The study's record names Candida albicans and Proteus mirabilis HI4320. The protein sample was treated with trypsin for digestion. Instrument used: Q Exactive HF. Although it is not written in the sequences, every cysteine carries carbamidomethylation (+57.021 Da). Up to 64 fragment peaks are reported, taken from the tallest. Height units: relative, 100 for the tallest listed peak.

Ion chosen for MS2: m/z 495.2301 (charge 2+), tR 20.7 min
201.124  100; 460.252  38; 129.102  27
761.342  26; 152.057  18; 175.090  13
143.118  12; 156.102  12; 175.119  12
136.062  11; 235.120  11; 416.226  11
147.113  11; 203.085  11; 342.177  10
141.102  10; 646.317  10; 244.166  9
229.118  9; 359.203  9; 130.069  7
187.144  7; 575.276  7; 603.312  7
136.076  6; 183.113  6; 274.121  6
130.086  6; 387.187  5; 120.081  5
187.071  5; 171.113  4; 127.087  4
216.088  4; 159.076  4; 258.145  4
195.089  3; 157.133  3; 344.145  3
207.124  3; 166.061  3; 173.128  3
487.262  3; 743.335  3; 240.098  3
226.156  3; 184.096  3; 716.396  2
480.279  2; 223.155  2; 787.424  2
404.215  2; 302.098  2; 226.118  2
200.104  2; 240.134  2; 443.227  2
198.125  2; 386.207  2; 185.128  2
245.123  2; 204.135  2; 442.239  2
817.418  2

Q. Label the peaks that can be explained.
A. [(175.12, "y1 +R"), (359.20, "y3 +PS"), (460.25, "y4 +T"), (575.28, "y5 +D"), (646.32, "y6 +A"), (761.34, "y7 +D"), (229.12, "b2 +DI"), (344.15, "b3 +D"), (245.12, "y2-NH3"), (342.18, "y3-NH3"), (442.24, "y4-H2O"), (443.23, "y4-NH3"), (743.34, "y7-H2O"), (201.12, "a2"), (159.08, "DA-CO internal"), (187.07, "DA internal"), (302.10, "DAD internal")]

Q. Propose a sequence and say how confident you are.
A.
1) DIDADTPSR [99%]
Another precursor seems to contribute: MAALAQQEK, charge 2, m/z 495.26; its peaks: y1 147.11, b2 203.09, b3 274.12, y3 404.22, y5 603.31, y6 716.40